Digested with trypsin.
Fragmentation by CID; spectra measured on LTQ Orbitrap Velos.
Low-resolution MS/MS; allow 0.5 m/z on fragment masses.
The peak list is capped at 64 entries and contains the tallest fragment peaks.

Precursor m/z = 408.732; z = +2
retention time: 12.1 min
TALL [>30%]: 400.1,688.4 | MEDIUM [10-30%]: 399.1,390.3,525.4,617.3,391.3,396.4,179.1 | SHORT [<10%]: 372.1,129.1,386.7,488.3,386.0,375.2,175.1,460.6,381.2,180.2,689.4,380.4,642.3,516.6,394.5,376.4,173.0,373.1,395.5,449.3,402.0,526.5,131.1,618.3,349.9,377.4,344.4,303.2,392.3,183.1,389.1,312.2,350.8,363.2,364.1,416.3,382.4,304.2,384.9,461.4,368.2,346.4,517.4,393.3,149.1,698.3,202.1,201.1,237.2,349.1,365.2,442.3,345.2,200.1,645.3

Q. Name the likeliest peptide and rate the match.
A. KAELAER
Assignment confidence: 99%

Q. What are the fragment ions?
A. {"175.1": "y1", "304.2": "y2", "375.2": "y3", "488.3": "y4", "617.3": "y5", "688.4": "y6", "200.1": "b2", "642.3": "b6", "183.1": "b2-NH3", "312.2": "b3-NH3", "400.1": "precursor-H2O++", "618.3": "y5 isotope", "689.4": "y6 isotope"}

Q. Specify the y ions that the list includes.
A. y1, y2, y3, y4, y5 and y6.

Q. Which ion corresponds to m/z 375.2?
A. At m/z 375.2: y3, corresponding to the last 3 residues (AER), charge 1+.

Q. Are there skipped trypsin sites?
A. missed=1; after K1.